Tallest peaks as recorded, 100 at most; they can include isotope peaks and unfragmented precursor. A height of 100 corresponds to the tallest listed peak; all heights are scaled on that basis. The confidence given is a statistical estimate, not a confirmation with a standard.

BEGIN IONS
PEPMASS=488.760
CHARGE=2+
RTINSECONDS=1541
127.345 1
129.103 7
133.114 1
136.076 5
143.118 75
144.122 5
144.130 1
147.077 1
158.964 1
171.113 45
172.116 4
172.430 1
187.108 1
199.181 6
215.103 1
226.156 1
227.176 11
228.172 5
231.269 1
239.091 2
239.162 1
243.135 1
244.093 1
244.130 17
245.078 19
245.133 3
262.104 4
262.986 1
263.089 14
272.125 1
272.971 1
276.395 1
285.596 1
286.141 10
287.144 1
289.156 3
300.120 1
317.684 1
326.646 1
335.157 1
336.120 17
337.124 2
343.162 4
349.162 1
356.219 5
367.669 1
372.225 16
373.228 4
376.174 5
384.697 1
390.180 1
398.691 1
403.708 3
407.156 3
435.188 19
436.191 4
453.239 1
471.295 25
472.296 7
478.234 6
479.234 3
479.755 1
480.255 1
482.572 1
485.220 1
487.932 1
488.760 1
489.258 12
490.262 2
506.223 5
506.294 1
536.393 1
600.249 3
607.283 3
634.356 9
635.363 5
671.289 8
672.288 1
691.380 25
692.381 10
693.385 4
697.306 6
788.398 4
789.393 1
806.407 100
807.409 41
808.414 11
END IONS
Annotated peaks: 147.08 is y(1)+ +Q, 244.13 is y(2)+ +P, 372.23 is y(3)+ +K, 471.30 is y(4)+ +V, 634.36 is y(5)+ +Y, 317.68 is y(5)++, 691.38 is y(6)+ +G, 806.41 is y(7)+ +D, 403.71 is y(7)++, 453.24 is y(8)++ +V, 171.11 is b(2)+ +AV, 286.14 is b(3)+ +D, 343.16 is b(4)+ +G, 506.22 is b(5)+ +Y, 788.40 is y(7)-H2O+, 143.12 is a(2)+, 478.23 is a(5)+, 479.76 is p-H2O++, 488.76 is p++, 187.11 is internal VD-CO, 215.10 is internal VD, 226.16 is internal KP, 228.17 is internal VK, 272.13 is internal VDG, 336.12 is internal DGY, 435.19 is internal VDGY, 136.08 is Imm-Y, 144.12 is a(2)+ iso1, 172.12 is b(2)+ iso1, 245.13 is y(2)+ iso1, 287.14 is b(3)+ iso1, 337.12 is internal DGY iso1, 373.23 is y(3)+ iso1, 436.19 is internal VDGY iso1, 472.30 is y(4)+ iso1, 479.23 is a(5)+ iso1, 480.26 is p-H2O++ iso1, 635.36 is y(5)+ iso1, 692.38 is y(6)+ iso1, 693.39 is y(6)+ iso2, 807.41 is y(7)+ iso1, 808.41 is y(7)+ iso2
Potential peptides:
#1 AVDGYVKPQ 99%
Formula: C44H69N11O14 | Monoisotopic mass: 975.5025 Da | Bond coverage: 8 of 8 | Order not fixed by the main ion series: none

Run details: The sample comes from Homo sapiens. Ions fragmented via HCD.